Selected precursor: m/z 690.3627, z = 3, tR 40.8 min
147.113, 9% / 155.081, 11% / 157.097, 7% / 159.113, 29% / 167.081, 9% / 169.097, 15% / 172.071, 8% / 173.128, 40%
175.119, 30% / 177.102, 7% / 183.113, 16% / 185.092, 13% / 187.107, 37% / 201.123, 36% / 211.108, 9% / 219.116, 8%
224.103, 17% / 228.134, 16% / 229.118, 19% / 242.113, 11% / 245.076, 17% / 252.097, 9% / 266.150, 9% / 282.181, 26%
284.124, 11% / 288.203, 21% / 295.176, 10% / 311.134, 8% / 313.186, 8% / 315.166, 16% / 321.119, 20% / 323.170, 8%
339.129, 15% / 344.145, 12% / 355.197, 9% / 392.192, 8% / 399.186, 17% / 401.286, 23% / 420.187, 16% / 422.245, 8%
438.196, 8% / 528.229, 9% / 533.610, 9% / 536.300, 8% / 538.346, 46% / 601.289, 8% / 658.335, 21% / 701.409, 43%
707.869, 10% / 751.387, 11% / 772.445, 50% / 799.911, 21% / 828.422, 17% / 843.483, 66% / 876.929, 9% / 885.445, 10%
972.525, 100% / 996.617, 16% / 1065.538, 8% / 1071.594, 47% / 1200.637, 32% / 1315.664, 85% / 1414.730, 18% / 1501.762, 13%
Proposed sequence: VSLNGPSVDEVEAAYHLLR (firm, 99%)
Formula: C91H145N25O30
Calculated mass: 2068.0589 Da
Intensity explained: 84%
Cleavages seen: 17 of 18
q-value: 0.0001
Protein's organism: Coprothermobacter proteolyticus
Measured neutral mass: 2068.066 Da
Peak assignments:
147.113, 9% [?] / 155.081, 11% [internal-GP] / 157.097, 7% [internal-PS-CO] / 159.113, 29% [a2] / 167.081, 9% [internal-PS-H2O] / 169.097, 15% [b2-H2O] / 172.071, 8% [internal-NG] / 173.128, 40% [internal-SL-CO]
175.119, 30% [y1] / 177.102, 7% [?] / 183.113, 16% [internal-SL-H2O] / 185.092, 13% [internal-PS] / 187.107, 37% [b2] / 201.123, 36% [internal-SL] / 211.108, 9% [internal-EV-H2O] / 219.116, 8% [?]
224.103, 17% [internal-GPS-H2O] / 228.134, 16% [internal-LN] / 229.118, 19% [internal-EV] / 242.113, 11% [internal-GPS] / 245.076, 17% [internal-DE] / 252.097, 9% [?] / 266.150, 9% [?] / 282.181, 26% [b3-H2O]
284.124, 11% [?] / 288.203, 21% [y2] / 295.176, 10% [?] / 311.134, 8% [?] / 313.186, 8% [?] / 315.166, 16% [internal-SLN] / 321.119, 20% [?] / 323.170, 8% [?]
339.129, 15% [?] / 344.145, 12% [internal-VDE] / 355.197, 9% [?] / 392.192, 8% [?] / 399.186, 17% [internal-PSVD] / 401.286, 23% [y3] / 420.187, 16% [?] / 422.245, 8% [y7 2+]
438.196, 8% [?] / 528.229, 9% [internal-PSVDE] / 533.610, 9% [?] / 536.300, 8% [y9 2+] / 538.346, 46% [y4] / 601.289, 8% [?] / 658.335, 21% [y11 2+] / 701.409, 43% [y5]
707.869, 10% [y12 2+] / 751.387, 11% [y13 2+] / 772.445, 50% [y6] / 799.911, 21% [y14 2+] / 828.422, 17% [y15 2+] / 843.483, 66% [y7] / 876.929, 9% [y16-NH3 2+] / 885.445, 10% [y16 2+]
972.525, 100% [y8] / 996.617, 16% [?] / 1065.538, 8% [?] / 1071.594, 47% [y9] / 1200.637, 32% [y10] / 1315.664, 85% [y11] / 1414.730, 18% [y12] / 1501.762, 13% [y13]

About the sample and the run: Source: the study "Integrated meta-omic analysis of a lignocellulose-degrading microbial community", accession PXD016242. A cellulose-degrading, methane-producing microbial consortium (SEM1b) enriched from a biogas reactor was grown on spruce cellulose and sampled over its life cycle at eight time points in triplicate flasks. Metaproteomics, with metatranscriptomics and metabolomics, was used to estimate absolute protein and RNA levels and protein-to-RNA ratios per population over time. Recorded for this sample: organism: SEM1b microbial consortium (Ruminiclostridium thermocellum, Coprothermobacter proteolyticus, Methanothermobacter thermautotrophicus and others); material: cells from culture; medium: spruce cellulose medium; time: 13 h. Protease for the digest: trypsin. Instrument used: Q Exactive. Fragmentation used: HCD.